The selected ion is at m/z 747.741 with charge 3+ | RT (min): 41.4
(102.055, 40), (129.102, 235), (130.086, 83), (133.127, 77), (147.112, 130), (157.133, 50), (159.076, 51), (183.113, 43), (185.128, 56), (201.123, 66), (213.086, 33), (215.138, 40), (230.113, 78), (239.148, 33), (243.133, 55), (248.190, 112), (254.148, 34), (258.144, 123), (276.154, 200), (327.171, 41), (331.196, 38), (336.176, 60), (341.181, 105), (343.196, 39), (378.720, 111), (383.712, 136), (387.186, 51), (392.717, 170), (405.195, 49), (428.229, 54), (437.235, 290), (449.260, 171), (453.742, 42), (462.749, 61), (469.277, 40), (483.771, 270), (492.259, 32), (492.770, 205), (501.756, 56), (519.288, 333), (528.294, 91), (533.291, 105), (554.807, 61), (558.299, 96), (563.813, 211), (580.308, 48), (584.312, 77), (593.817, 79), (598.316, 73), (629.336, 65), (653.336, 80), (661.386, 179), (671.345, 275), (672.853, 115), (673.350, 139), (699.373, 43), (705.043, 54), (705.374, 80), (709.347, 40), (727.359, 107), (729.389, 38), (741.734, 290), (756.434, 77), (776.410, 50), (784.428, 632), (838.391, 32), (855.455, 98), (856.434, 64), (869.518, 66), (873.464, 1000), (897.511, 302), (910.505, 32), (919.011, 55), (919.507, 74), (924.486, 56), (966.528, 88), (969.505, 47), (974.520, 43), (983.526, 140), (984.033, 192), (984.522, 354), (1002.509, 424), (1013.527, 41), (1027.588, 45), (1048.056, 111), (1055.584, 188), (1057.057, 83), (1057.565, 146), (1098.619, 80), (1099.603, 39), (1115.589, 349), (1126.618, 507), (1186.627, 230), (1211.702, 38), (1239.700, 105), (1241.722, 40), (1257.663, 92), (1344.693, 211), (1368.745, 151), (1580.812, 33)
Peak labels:
147.112,y1+ +K
276.154,y2+ +E
405.195,y3+ +E
533.291,y4+ +K
661.386,y5+ +K
331.196,y5++
776.410,y6+ +D
873.464,y7+ +P
437.235,y7++
1002.509,y8+ +E
501.756,y8++
1115.589,y9+ +I
558.299,y9++
1186.627,y10+ +A
593.817,y10++
1257.663,y11+ +A
629.336,y11++
1344.693,y12+ +S
672.853,y12++
729.389,y13++ +I
584.312,b5+
671.345,b6+ +S
336.176,b6++
784.428,b7+ +L
392.717,b7++
897.511,b8+ +I
449.260,b8++
1055.584,b10+ +SA
528.294,b10++
1126.618,b11+ +A
563.813,b11++
1239.700,b12+ +I
1368.745,b13+ +E
1580.812,b15+ +PD
919.011,b17++ +KK
983.526,b18++ +E
1048.056,b19++ +E
129.102,y1-H2O+
130.086,y1-NH3+
258.144,y2-H2O+
387.186,y3-H2O+
855.455,y7-H2O+
856.434,y7-NH3+
428.229,y7-H2O++
984.522,y18-H2O++
239.148,b2-NH3+
653.336,b6-H2O+
327.171,b6-H2O++
383.712,b7-H2O++
966.528,b9-H2O+
483.771,b9-H2O++
519.288,b10-H2O++
554.807,b11-H2O++
974.520,b18-H2O++
756.434,a7+
869.518,a8+
1027.588,a10+
1098.619,a11+
1211.702,a12+
741.734,p-H2O+++
157.133,AI-CO internal
159.076,SA internal
183.113,SL-H2O internal
185.128,AI internal
201.123,SL internal
213.086,PD internal
215.138,IE-CO internal
230.113,SAA internal
243.133,IE internal
341.181,PDK internal
343.196,ISAA internal
469.277,PDKK internal
598.316,PDKKE internal
727.359,PDKKEE internal
102.055,imm. E
673.350,y12++ 13C
919.507,b17++ 13C
984.033,b18++ 13C
Assignment: VREAQSLISAAIEPDKKEEK (99%)
Molecular formula: C96H165N27O34
Monoisotopic mass: 2240.2012 Da
Intensity explained: 88%
Source protein: Serine/arginine-rich splicing factor 11 (SRSF11, Q05519)
Observed mass: 2240.201 Da

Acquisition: Derived from Homo sapiens. Recorded for this sample: extract: whole proteome; method: triplex SILAC (light/medium/heavy), basic reversed-phase fractionation, Q Exactive; silac mix: light lenalidomide 1 uM, medium lenalidomide 10 uM, heavy DMSO; fraction: 08. Digest: trypsin. Fragmentation by HCD.